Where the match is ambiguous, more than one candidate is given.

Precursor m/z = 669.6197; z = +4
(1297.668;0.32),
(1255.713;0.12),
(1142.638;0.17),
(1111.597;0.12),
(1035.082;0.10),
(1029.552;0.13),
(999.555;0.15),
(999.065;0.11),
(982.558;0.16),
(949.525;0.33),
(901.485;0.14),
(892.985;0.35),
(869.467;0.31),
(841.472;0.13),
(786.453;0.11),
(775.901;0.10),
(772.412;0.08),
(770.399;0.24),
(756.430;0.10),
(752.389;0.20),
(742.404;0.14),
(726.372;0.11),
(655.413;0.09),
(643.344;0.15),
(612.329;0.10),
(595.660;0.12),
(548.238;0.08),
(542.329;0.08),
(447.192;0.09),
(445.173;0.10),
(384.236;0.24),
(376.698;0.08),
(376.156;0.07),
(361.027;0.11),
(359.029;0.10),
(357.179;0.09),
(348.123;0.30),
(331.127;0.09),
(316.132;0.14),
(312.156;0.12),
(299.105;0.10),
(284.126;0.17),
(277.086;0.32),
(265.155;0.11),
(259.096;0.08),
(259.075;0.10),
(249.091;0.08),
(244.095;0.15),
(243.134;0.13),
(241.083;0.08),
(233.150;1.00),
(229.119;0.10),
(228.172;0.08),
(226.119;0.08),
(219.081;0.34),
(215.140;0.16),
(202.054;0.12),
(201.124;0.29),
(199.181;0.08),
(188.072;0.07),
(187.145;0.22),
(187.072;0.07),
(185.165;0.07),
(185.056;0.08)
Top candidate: VKDKALMDQIIKASQDLVAM[Oxidation]EVTL (strong)
Modified residues: oxidation on M20; Calculated mass: 2674.4285 Da; Intensity explained: 36%; From protein: Uncharacterized protein (NITMOv2_4476, A0A0K2GIT2); Protein positions: 134-157; Protein's organism: Nitrospira moscoviensis; Observed mass: 2674.450 Da
Peak identities: 233.15 = y2 | 228.17 = b2 | 542.33 = b5 | 655.41 = b6 | 786.45 = b7 | 901.49 = b8 | 1029.55 = b9 | 1142.64 = b10 | 1255.71 = b11 | 892.99 = b16^2+ | 595.66 = b16^3+ | 949.53 = b17^2+ | 999.07 = b18^2+ | 215.14 = y2-H2O | 331.13 = internal SQD | 348.12 = internal AM[Oxidation]E | 357.18 = internal DQI | 376.16 = internal M[Oxidation]EV | 447.19 = internal VAM[Oxidation]E

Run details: Species of origin: Nitrospira moscoviensis. Experimental condition: strain: M-1; genome: NZ_CP011801.1; material: cells; medium: NOB mineral salts medium with nitrite; setting: membrane bioreactor, steady state; extract: membrane protein fraction (DDM solubilised). Proteolytic enzyme: chymotrypsin. Analysis was carried out on Q Exactive.